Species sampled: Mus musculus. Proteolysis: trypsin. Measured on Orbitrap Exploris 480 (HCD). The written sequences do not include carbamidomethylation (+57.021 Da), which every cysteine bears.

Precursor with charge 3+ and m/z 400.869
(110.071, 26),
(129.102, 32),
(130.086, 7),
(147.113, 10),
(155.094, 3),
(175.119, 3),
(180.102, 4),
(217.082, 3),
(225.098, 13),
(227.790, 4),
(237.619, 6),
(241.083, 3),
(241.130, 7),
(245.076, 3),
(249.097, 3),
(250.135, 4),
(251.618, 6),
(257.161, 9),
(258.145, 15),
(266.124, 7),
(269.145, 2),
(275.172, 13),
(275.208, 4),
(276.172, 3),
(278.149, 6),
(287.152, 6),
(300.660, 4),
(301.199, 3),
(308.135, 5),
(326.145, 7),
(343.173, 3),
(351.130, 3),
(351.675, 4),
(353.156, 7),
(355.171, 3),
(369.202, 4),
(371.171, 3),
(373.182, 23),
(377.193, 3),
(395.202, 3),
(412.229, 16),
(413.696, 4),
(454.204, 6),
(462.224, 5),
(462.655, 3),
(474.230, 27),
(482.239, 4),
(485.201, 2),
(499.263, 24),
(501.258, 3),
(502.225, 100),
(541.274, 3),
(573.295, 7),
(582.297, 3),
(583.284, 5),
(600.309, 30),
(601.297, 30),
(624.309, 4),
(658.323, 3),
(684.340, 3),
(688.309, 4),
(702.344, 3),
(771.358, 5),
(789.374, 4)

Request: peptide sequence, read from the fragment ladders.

Given a precursor m/z of 400.869 and a charge of 3+, the neutral mass equals 1199.585 Da.

y series, C-terminal end first, starting from the mass of water plus a proton (19.018):
y1 147.113: +128.095 = K
y2 275.172: +128.059 = Q
y3 412.229: +137.057 = H
y4 499.263: +87.034 = S
y5 600.309: +101.046 = T
Remaining mass between the last y ion and MH+: 600.28 = an unread stretch

b ions, from the N-terminus, starting at a proton (1.007):
b ion 373.182: +372.175 = perhaps W + W
b ion 502.225: +129.043 = E
b ion 601.297: +99.072 = V
b ion 702.344: +101.047 = T
b ion 789.374: +87.030 = S
What is left from the last b ion to MH+ less water: 393.21 = an unread stretch

Reading, N- to C-terminus: [372.175 Da]EVTSHQK (unresolved stretches are given as masses).

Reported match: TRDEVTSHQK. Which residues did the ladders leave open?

TRD weighs 372.176, for the gap of 372.175.
The whole peptide comes to 1199.589 Da, against 1199.585 measured.

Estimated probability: 99%
Peaks accounted for:
110.071  immonium H
129.102  y1-H2O+
130.086  y1-NH3+
147.113  y1+
217.082  int DE-CO
225.098  int SH
241.130  b2-NH3+
245.076  int DE
250.135  y4++
251.618  b4++
257.161  y2-H2O+
258.145  y2-NH3+
266.124  int HQ
275.172  y2+
300.660  y5++
308.135  int TSH-H2O
326.145  int TSH
351.675  b6++
353.156  int SHQ
355.171  b3-H2O+
373.182  b3+
395.202  precursor-NH3+++
412.229  y3+
454.204  int TSHQ
474.230  a4+
482.239  y4-NH3+
485.201  b4-NH3+
499.263  y4+
502.225  b4+
541.274  y9-H2O++
582.297  y5-H2O+
583.284  b5-H2O+
600.309  y5+
601.297  b5+
684.340  b6-H2O+
702.344  b6+
771.358  b7-H2O+
789.374  b7+